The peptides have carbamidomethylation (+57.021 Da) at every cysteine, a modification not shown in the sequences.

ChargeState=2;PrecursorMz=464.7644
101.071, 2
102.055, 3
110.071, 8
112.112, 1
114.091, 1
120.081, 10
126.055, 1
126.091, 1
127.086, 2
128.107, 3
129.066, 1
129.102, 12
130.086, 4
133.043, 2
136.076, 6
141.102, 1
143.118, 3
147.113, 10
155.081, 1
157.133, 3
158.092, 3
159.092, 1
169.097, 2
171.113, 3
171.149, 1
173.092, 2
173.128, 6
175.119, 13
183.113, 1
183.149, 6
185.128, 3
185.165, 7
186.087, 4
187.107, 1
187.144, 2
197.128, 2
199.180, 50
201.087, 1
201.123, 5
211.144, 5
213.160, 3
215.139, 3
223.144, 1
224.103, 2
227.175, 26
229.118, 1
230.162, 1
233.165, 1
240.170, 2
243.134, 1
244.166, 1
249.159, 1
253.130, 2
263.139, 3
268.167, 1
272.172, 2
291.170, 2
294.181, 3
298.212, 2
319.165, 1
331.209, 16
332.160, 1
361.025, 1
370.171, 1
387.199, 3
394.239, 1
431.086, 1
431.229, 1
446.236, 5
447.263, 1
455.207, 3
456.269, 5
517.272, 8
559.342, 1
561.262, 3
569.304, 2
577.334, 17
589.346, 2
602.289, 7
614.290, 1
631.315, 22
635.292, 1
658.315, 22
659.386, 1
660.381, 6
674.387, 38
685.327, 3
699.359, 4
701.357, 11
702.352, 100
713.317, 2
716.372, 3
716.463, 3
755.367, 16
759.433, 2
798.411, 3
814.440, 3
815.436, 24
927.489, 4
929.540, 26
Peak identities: y1 +R (175.12); y3 +GV (331.21); y4 +D (446.24); y5 +A (517.27); y6 +N (631.32); y7 +A (702.35); y8 +L (815.44); b2 +IL (227.18); b3 +A (298.21); y1-17 (158.09); y6-17 (614.29); y7-17 (685.33); y8-17 (798.41); a2 (199.18); internal LA-28 (157.13); internal LA (185.13); internal AN (186.09)
Assignment: ILANADGVR - secure
Modifications: none
Molecular formula: C39H69N13O13
Calculated mass: 927.5138 Da
Bonds covered: 7 of 8
Measured neutral mass: 927.514 Da
Residues the ladder does not order: G7-V8

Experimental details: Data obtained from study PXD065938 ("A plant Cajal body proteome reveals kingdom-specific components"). Material from Nicotiana benthamiana was analysed. The proteins underwent trypsin digestion. The peak lists were processed by MaxQuant, which moves fragments of known charge to their 1+ m/z.